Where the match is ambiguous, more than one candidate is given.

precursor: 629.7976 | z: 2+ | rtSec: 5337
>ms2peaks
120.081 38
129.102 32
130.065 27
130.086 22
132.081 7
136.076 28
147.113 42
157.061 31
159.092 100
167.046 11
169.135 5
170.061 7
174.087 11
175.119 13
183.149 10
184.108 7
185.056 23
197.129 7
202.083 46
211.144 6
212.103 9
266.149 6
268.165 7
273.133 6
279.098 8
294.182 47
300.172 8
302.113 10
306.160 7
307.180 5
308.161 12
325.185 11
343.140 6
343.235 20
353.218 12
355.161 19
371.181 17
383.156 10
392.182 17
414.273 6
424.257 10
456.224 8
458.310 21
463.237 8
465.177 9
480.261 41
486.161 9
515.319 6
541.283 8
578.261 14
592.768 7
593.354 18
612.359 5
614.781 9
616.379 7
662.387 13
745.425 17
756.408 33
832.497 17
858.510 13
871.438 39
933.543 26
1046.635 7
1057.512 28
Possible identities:
  SNWDYLWFK (confidence 99%)
PTMs: none
Molecular formula: C63H79N13O15
Theoretical neutral mass: 1257.5819 Da
Error: -1.0 ppm
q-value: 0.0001
Species: Dicentrarchus labrax
Neutral mass: 1257.581 Da
Stretches of unproven order: S1-N2, Y5-L6
Annotation:
120.081: Imm-F
129.102: y1-18
130.086: y1-17
136.076: Imm-Y
147.113: y1
159.092: Imm-W
174.087: a2
185.056: b2-17
202.083: b2
279.098: internal-DY
294.182: y2
300.172: internal-LW
302.113: internal-WD
392.182: internal-DYL
463.237: y3-17
465.177: internal-WDY
480.261: y3
486.161: b4-17
578.261: internal-WDYL
756.408: y5
871.438: y6
1057.512: y7

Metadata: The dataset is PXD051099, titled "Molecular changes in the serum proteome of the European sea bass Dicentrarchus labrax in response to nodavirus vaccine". The sample analysed here came from Dicentrarchus labrax. Sample details: material: blood serum. Proteolysis: trypsin. What were the spectra measured on? Orbitrap Exploris 480.